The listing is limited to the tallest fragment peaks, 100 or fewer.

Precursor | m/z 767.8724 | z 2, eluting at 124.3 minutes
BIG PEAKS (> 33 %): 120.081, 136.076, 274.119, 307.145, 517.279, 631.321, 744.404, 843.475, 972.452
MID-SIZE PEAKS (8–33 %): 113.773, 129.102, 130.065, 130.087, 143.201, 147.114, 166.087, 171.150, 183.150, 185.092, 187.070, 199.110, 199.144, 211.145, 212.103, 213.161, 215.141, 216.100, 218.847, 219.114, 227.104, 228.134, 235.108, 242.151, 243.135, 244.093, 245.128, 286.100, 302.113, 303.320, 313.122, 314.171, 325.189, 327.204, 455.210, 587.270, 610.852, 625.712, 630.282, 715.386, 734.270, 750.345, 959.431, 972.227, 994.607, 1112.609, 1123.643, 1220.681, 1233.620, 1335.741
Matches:
1. DWENFVLNPIC[+57.0215]K (confidence 99%)
Monoisotopic mass: 1533.7286 Da
Error: +1.1 ppm
Backbone bonds with an ion: 7 of 11
Neutral mass: 1533.730 Da
Order not fixed by the main ion series: D1-W2, E3-F5, P9-I10
Peak annotations:
m/z 120.081: imm F
m/z 129.102: y_1-H2O+
m/z 130.087: y_1-NH3+
m/z 147.114: y_1+
m/z 274.119: a_2+
m/z 302.113: b_2+
m/z 307.145: y_2+
m/z 325.189: LNP internal
m/z 327.204: VLN internal
m/z 517.279: y_4+
m/z 631.321: y_5+
m/z 744.404: y_6+
m/z 843.475: y_7+
m/z 1233.620: y_10+

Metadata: Proteolytic enzyme: trypsin. These are HCD spectra.